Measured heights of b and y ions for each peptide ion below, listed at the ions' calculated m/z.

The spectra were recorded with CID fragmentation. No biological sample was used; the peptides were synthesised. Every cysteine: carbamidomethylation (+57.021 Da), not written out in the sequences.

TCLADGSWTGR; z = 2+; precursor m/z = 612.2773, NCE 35
175.119=2% y1 / 232.140=13% y2 / 333.188=34% y3 / 375.170=3% b3 / 389.678=2% y7(2+) /
425.196=1% y8(2+) / 446.207=2% b4 / 481.738=29% y9(2+) / 519.267=53% y4 / 561.234=27% b5 /
561.753=11% y10(2+) / 606.299=32% y5 / 618.255=1% b6 / 663.321=100% y6 / 705.287=9% b7 /
778.348=28% y7 / 849.385=23% y8 / 891.367=9% b8 / 962.469=22% y9 / 992.414=10% b9 /
1049.436=2% b10

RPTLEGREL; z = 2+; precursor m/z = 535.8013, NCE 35
254.161=20% b2 / 261.145=2% y2 / 327.682=2% b6(2+) / 355.209=2% b3 / 405.733=62% b7(2+) /
417.246=2% y3 / 457.751=17% y8(2+) / 468.293=10% b4 / 470.254=100% b8(2+) / 474.267=88% y4 /
597.336=85% b5 / 603.310=6% y5 / 654.357=8% b6 / 716.394=8% y6 / 810.458=1% b7 /
817.441=18% y7 / 914.494=64% y8

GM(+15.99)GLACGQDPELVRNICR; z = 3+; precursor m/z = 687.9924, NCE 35
205.064=2% b2 / 262.086=4% b3 / 375.170=8% b4 / 409.227=1% y6(2+) / 446.207=6% b5 /
465.769=2% y7(2+) / 578.816=55% y9(2+) / 606.237=6% b6 / 636.330=13% y10(2+) / 663.259=1% b7 /
700.359=8% y11(2+) / 728.870=33% y12(2+) / 791.317=1% b8 / 808.885=48% y13(2+) / 844.404=100% y14(2+) /
900.946=10% y15(2+) / 906.344=11% b9 / 929.457=66% y16(2+) / 930.530=11% y7 / 1156.625=3% y9

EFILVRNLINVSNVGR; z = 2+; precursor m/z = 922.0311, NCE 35
390.202=6% b3 / 445.252=6% y4 / 486.285=6% y9(2+) / 493.295=6% b8(2+) / 532.284=15% y5 /
543.307=3% y10(2+) / 549.837=6% b9(2+) / 602.355=6% b5 / 606.859=6% b10(2+) / 621.357=3% y11(2+) /
631.352=12% y6 / 656.393=6% b11(2+) / 670.891=6% y12(2+) / 699.909=9% b12(2+) / 727.434=9% y13(2+) /
745.395=27% y7 / 756.930=9% b13(2+) / 758.456=15% b6 / 783.976=12% y14(2+) / 806.464=15% b14(2+) /
834.975=15% b15(2+) / 857.510=100% y15(2+) / 858.479=45% y8 / 872.499=18% b7 / 971.563=18% y9 /
985.583=9% b8 / 1085.606=45% y10 / 1098.667=24% b9 / 1212.710=15% b10 / 1241.707=6% y11 /
1311.778=15% b11 / 1398.810=6% b12 / 1512.853=9% b13 / 1611.922=6% b14 / 1668.943=15% b15

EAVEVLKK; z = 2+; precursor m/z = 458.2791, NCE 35
147.113=30% y1 / 201.087=34% b2 / 244.184=4% y4(2+) / 275.208=25% y2 / 300.155=16% b3 /
308.705=5% y5(2+) / 358.239=49% y6(2+) / 385.226=2% b7(2+) / 388.292=46% y3 / 393.758=56% y7(2+) /
429.198=16% b4 / 487.360=62% y4 / 528.266=12% b5 / 616.403=100% y5 / 641.350=27% b6 /
715.471=83% y6 / 769.445=25% b7 / 786.508=6% y7

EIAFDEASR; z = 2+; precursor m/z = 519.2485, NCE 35
175.119=7% y1 / 243.134=7% b2 / 262.151=12% y2 / 314.171=3% b3 / 333.188=21% y3 /
362.667=10% y6(2+) / 398.185=27% y7(2+) / 454.727=4% y8(2+) / 461.239=4% b4 / 462.231=21% y4 /
576.266=3% b5 / 577.258=100% y5 / 705.309=1% b6 / 724.326=27% y6 / 776.346=8% b7 /
795.363=33% y7 / 863.378=1% b8

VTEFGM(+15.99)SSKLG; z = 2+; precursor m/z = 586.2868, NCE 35
189.123=12% y2 / 201.123=12% b2 / 317.218=12% y3 / 404.250=6% y4 / 477.234=19% b4 /
486.229=19% y9(2+) / 491.282=12% y5 / 492.229=38% b9(2+) / 536.753=12% y10(2+) / 548.771=62% b10(2+) /
638.318=12% y6 / 681.291=19% b6 / 695.339=38% y7 / 768.323=6% b7 / 842.408=50% y8 /
855.355=19% b8 / 971.450=38% y9 / 983.450=100% b9